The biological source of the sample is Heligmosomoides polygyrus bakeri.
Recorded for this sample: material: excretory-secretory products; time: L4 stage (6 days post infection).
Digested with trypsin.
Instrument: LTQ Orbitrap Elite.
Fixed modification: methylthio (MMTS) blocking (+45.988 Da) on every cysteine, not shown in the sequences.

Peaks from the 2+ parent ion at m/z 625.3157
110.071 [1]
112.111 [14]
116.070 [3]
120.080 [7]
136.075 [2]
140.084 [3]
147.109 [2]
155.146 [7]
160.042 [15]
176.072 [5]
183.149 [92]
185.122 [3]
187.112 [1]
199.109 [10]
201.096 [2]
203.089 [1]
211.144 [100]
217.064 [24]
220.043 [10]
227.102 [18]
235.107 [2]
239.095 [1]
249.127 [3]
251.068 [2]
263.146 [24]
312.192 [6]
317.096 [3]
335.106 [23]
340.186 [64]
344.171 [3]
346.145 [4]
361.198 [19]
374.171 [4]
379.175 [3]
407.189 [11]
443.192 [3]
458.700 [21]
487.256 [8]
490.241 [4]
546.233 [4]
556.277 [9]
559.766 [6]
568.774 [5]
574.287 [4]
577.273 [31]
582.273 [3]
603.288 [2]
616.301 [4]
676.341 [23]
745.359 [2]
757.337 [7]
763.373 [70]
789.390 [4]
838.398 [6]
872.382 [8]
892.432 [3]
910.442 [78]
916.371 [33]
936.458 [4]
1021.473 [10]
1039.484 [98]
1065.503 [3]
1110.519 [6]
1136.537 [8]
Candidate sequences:
- [+26.0157]-LAEFSVSEWR (prob. 80%)
Neutral mass: 1248.617 Da
Marked peaks: 361.20: y2 | 490.24: y3 | 577.27: y4 | 676.34: y5 | 763.37: y6 | 910.44: y7 | 1039.48: y8 | 1110.52: y9 | 211.14: b2 | 340.19: b3 | 487.26: b4 | 574.29: b5 | 344.17: y2-NH3 | 745.36: y6-H2O | 892.43: y7-H2O | 1021.47: y8-H2O | 556.28: b5-H2O | 112.11: a1 | 183.15: a2 | 312.19: a3 | 235.11: int. FS | 120.08: Imm-F